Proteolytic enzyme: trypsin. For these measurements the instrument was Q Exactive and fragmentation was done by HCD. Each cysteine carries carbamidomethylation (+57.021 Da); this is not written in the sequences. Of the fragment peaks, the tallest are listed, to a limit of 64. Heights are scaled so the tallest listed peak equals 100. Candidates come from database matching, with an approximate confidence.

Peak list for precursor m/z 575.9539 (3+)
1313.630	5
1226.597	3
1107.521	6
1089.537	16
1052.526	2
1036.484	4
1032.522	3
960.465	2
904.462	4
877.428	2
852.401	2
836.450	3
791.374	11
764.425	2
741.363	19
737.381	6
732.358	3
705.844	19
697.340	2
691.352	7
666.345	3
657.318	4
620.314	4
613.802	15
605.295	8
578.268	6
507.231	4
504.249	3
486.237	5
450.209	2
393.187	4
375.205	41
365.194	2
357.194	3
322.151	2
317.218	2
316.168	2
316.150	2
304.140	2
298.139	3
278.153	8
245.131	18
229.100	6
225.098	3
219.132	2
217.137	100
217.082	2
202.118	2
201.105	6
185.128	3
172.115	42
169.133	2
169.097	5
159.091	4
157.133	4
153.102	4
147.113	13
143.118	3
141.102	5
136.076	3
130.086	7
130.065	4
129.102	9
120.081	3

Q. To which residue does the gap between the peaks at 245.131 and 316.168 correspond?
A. Delta = 71.037; match: alanine (A) (residue mass 71.037).

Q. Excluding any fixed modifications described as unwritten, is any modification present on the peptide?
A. None.

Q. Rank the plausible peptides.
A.
1. MIAPSHGQIWTEPMK 0.99

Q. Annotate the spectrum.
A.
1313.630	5 [y11]
1226.597	3 [y10]
1107.521	6 [n/a]
1089.537	16 [y9]
1052.526	2 [n/a]
1036.484	4 [n/a]
1032.522	3 [y8]
960.465	2 [n/a]
904.462	4 [y7]
877.428	2 [n/a]
852.401	2 [n/a]
836.450	3 [n/a]
791.374	11 [y6]
764.425	2 [n/a]
741.363	19 [y13^2]
737.381	6 [n/a]
732.358	3 [y13-18^2]
705.844	19 [y12^2]
697.340	2 [n/a]
691.352	7 [n/a]
666.345	3 [n/a]
657.318	4 [y11^2]
620.314	4 [internal-PSHGQI]
613.802	15 [y10^2]
605.295	8 [y5]
578.268	6 [n/a]
507.231	4 [internal-PSHGQ]
504.249	3 [y4]
486.237	5 [y4-18]
450.209	2 [n/a]
393.187	4 [internal-APSH]
375.205	41 [y3]
365.194	2 [n/a]
357.194	3 [y3-18]
322.151	2 [internal-PSH]
317.218	2 [n/a]
316.168	2 [b3]
316.150	2 [n/a]
304.140	2 [internal-PSH-18]
298.139	3 [n/a]
278.153	8 [y2]
245.131	18 [b2]
229.100	6 [internal-PM]
225.098	3 [internal-SH]
219.132	2 [n/a]
217.137	100 [a2]
217.082	2 [n/a]
202.118	2 [n/a]
201.105	6 [internal-PM-28]
185.128	3 [internal-IA]
172.115	42 [n/a]
169.133	2 [n/a]
169.097	5 [internal-AP]
159.091	4 [imm W]
157.133	4 [internal-IA-28]
153.102	4 [n/a]
147.113	13 [y1]
143.118	3 [n/a]
141.102	5 [internal-AP-28]
136.076	3 [n/a]
130.086	7 [y1-17]
130.065	4 [n/a]
129.102	9 [y1-18]
120.081	3 [n/a]